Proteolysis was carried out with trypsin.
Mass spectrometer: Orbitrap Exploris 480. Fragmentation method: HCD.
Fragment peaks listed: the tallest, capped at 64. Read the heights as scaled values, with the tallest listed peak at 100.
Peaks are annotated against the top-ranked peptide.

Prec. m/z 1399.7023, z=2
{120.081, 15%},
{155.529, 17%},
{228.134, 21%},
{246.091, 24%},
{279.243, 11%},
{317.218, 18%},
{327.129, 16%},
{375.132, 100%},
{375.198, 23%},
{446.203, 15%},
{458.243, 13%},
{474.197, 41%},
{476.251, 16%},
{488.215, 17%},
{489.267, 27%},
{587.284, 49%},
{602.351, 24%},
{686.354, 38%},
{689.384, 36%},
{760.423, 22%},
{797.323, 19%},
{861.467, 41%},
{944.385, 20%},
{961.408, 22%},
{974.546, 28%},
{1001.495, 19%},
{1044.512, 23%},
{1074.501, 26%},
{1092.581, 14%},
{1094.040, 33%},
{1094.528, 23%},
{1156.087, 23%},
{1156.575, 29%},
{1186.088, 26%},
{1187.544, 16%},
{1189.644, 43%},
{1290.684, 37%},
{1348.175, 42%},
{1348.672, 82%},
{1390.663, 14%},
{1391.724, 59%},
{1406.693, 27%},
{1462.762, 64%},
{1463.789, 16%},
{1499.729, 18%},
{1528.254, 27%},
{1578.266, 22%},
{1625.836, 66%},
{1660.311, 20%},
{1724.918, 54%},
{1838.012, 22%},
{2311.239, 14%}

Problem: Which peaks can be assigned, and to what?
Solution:
ion	m/z
y(3)+ +GLK	317.218
y(5)+ +GD	489.267
y(6)+ +L	602.351
y(7)+ +S	689.384
y(8)+ +A	760.423
y(9)+ +T	861.467
y(10)+ +L	974.546
y(12)+ +SQ	1189.644
y(13)+ +T	1290.684
y(14)+ +T	1391.724
y(15)+ +A	1462.762
y(16)+ +Y	1625.836
y(17)+ +V	1724.918
y(18)+ +I	1838.012
y(22)++	1156.087
b(2)+ +MN	246.091
b(3)+ +E	375.132
b(4)+ +L	488.215
b(8)+	961.408
b(9)+ +I	1074.501
b(7)-NH3+	797.323
b(8)-NH3+	944.385
internal PDN	327.129
internal PDNF	474.197
internal PDNFI	587.284
internal PDNFIV	686.354
imm(F)	120.081

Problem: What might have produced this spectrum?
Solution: MNELPDNFIVYATTSQLTASLGDGLK
Reliability: high

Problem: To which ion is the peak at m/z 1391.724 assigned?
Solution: m/z 1391.724 is labelled y(14)+, which refers to the last 14 residues (TTSQLTASLGDGLK), charge 1+.

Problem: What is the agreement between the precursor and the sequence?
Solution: The theoretical m/z is 1399.6995, which gives an error of +2.0 ppm.

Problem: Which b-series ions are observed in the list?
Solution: b2, b3, b4, b8 and b9.